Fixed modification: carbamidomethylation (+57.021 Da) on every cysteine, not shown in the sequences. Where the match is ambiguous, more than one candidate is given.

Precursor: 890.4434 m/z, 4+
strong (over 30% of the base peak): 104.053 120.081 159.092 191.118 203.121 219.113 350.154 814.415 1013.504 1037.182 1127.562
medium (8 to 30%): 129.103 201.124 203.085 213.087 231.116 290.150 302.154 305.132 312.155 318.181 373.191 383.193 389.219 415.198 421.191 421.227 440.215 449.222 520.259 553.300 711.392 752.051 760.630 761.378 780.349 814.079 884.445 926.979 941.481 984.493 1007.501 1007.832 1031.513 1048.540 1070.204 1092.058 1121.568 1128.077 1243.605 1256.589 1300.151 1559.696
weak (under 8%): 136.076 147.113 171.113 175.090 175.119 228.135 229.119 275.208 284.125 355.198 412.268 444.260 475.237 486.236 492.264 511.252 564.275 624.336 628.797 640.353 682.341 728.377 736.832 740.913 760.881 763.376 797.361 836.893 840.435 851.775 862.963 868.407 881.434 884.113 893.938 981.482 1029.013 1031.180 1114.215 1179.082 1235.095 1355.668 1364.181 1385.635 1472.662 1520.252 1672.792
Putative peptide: FAMVAPDVQIEDGKGTILISSEEGETEANNHKK with an M+1 precursor
Confidence in the match: probable
Share of listed intensity explained: 63%
Bond coverage: 23 of 32
Protein's organism: Homo sapiens
Order not shown by the fragments: F1-A2, P6-V8, G13-K14, G15-L18, G24-E25
Peaks accounted for: 147.11 y1; 275.21 y2; 412.27 y3; 640.35 y5; 711.39 y6; 840.44 y7; 941.48 y8; 564.28 y10^2+; 1256.59 y11; 628.80 y11^2+; 1385.64 y12; 1472.66 y13; 736.83 y13^2+; 1559.70 y14; 780.35 y14^2+; 1672.79 y15; 836.89 y15^2+; 1029.01 y19^2+; 1121.57 y21^2+; 1179.08 y22^2+; 1243.61 y23^2+; 1300.15 y24^2+; 1364.18 y25^2+; 1013.50 y28^3+; 1037.18 y29^3+; 1070.20 y30^3+; 219.11 b2; 350.15 b3; 449.22 b4; 520.26 b5; 129.10 y1-H2O; 1235.10 y23-NH3^2+; 1355.67 y25-NH3^2+; 191.12 a2; 421.23 a4; 492.26 a5; 171.11 internal-VA; 175.09 internal-AM-CO; 201.12 internal-IS; 203.09 internal-AM; 203.12 internal-MV-CO; 213.09 internal-PD; 228.14 internal-VQ; 231.12 internal-MV; 284.13 internal-APD; 302.15 internal-AMV; 312.16 internal-PDV; 373.19 internal-AMVA; 383.19 internal-VAPD; 440.22 internal-PDVQ; 553.30 internal-PDVQI; 682.34 internal-PDVQIE; 104.05 imm M; 120.08 imm F

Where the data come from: The specimen is from Homo sapiens. Sample details: material: kidney tissue; method: LC-MS/MS, Q Exactive HF. Protease used: trypsin. Dissociation method: HCD.